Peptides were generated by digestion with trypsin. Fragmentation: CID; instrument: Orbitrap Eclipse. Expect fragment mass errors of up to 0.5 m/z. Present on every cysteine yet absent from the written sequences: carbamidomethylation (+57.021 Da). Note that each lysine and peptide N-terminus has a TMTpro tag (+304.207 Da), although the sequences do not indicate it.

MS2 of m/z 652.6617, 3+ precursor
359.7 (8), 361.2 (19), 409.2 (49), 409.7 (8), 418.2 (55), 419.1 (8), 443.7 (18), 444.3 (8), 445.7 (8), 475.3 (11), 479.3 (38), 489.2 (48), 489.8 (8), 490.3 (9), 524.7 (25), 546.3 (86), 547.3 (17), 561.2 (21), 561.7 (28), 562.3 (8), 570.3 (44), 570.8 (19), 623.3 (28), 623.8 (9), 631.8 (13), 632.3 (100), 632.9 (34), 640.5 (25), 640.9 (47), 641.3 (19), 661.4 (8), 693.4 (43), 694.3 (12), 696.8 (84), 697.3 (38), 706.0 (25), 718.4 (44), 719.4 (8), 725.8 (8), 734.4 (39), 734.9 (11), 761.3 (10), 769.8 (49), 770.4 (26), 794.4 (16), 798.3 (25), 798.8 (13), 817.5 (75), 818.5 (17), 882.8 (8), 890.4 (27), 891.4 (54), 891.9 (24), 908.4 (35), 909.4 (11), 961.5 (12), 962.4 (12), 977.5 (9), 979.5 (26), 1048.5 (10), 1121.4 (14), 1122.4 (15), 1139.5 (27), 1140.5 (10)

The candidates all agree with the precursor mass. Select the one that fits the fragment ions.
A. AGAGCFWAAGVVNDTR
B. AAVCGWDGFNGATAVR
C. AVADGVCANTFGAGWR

Best fit: C
Compare the matched b and y ions: 1 for A, 4 for B and 18 for C.

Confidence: very high, 99%
Peak identities:
- b5++, 359.7
- y2, 361.2
- y3, 418.2
- y3 M+1, 419.1
- b2, 475.3
- y4, 489.2
- b8++, 524.7
- y5, 546.3
- y5 M+1, 547.3
- y10++, 570.3
- b10++, 632.3
- b4, 661.4
- y6, 693.4
- y6 M+1, 694.3
- b11-H2O++ or y13-H2O++, 696.8
- b11++ or y13++, 706.0
- b5, 718.4
- b5 M+1, 719.4
- b12++, 734.4
- b13++, 769.8
- y7, 794.4
- b14++, 798.3
- b6, 817.5
- b6 M+1, 818.5
- y8-H2O, 890.4
- b15++, 891.4
- y8, 908.4
- y8 M+1, 909.4
- y9-H2O, 961.5
- b7, 977.5
- y9, 979.5
- b8, 1048.5
- y10, 1139.5
- y10 M+1, 1140.5